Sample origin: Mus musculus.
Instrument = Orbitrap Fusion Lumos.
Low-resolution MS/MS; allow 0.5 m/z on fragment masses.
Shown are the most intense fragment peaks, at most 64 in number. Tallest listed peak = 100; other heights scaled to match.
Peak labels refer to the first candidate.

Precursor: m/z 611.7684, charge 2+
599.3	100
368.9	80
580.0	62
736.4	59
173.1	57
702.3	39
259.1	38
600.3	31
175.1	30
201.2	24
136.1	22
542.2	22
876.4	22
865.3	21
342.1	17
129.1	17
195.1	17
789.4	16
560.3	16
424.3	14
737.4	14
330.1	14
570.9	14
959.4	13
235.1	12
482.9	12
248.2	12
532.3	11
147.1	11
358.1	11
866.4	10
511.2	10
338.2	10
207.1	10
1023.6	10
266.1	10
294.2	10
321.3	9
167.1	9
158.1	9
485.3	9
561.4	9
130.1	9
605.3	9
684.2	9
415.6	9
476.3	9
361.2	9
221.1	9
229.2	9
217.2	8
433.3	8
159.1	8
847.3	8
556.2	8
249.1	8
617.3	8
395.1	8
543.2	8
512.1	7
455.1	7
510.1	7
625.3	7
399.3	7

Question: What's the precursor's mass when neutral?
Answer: 1221.522 Da, which is the difference m/z − 1.00728 multiplied by 2.

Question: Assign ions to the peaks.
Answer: y1+ = 175.1; y2+ = 338.2; y3+ = 485.3; y4+ = 542.2; y5+ = 599.3; y6+ = 736.4; y6++ = 368.9; y7+ = 865.3; y7++ = 433.3; y8++ = 482.9; y9++ = 556.2; b2+ = 259.1; b3+ = 358.1; y1-NH3+ = 158.1; y7-H2O+ = 847.3; a3+ = 330.1; imm Y = 136.1; y4+ 13C = 543.2; y5+ 13C = 600.3; y6+ 13C = 737.4; y7+ 13C = 866.4

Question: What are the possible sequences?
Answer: (-nh3)-QM(ox)VEHGGFYR
Assignment confidence: 0.99

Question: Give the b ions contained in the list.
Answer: b2 and b3.

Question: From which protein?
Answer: Cytoplasmic dynein 1 heavy chain 1 (Dync1h1, Q9JHU4), residues 2683 to 2692.

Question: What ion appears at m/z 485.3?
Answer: The peak at m/z 485.3 is assigned to y3+, which represents the last 3 residues (FYR), charge 1+.